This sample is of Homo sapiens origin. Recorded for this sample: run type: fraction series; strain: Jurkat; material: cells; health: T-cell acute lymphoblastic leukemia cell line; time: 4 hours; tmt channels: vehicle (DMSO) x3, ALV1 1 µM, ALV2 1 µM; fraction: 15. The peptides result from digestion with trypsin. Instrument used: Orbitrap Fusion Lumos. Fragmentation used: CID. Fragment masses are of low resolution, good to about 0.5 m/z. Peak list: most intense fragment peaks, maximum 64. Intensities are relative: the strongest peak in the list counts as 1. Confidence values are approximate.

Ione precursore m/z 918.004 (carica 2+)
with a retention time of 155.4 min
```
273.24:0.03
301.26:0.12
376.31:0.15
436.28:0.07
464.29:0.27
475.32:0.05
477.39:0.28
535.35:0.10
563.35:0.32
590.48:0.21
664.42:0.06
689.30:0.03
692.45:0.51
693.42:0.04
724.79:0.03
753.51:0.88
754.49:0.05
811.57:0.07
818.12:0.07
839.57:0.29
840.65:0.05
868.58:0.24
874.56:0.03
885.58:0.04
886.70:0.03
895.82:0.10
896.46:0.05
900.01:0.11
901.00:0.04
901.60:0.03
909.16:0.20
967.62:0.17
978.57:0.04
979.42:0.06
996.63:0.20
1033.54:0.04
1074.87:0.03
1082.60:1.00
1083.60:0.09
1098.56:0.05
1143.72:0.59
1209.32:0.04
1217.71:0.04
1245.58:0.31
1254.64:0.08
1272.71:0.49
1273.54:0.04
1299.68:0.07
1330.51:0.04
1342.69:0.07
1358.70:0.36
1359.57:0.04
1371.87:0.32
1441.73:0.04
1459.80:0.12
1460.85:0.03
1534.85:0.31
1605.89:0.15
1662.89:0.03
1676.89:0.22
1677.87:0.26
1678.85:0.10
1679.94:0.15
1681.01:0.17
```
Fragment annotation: 273.24 a(1)+, 301.26 b(1)+, 376.31 y(1)+, 436.28 a(2)+, 464.29 b(2)+, 477.39 y(2)+, 535.35 a(3)+, 563.35 b(3)+, 590.48 y(3)+, 664.42 a(4)+, 692.45 b(4)+, 693.42 b(4)+ 13C, 753.51 y(4)+, 754.49 y(4)+ 13C, 811.57 a(5)+, 839.57 b(5)+, 840.65 b(5)+ 13C, 868.58 y(5)+, 909.16 precursor-H2O++, 967.62 b(6)+, 978.57 y(6)-H2O+, 996.63 y(6)+, 1082.60 b(7)+, 1083.60 b(7)+ 13C, 1143.72 y(7)+, 1217.71 a(8)+, 1245.58 b(8)+, 1254.64 y(8)-H2O+, 1272.71 y(8)+, 1273.54 y(8)+ 13C, 1358.70 b(9)+, 1359.57 b(9)+ 13C, 1371.87 y(9)+, 1441.73 b(10)-H2O+, 1459.80 b(10)+, 1460.85 b(10)+ 13C, 1534.85 y(10)+
ID: [+229.1629]-AYVEFQDYITK[+229.1629]
Probability correct: 0.99
PTMs: a TMT 6/10/11-plex tag on the N-terminus and a TMT 6/10/11-plex tag on K11; Monoisotopic mass: 1833.9918 Da; Share of listed intensity explained: 80%; Bonds covered: 10 of 10; Protein's organism: Homo sapiens; Measured neutral mass: 1833.993 Da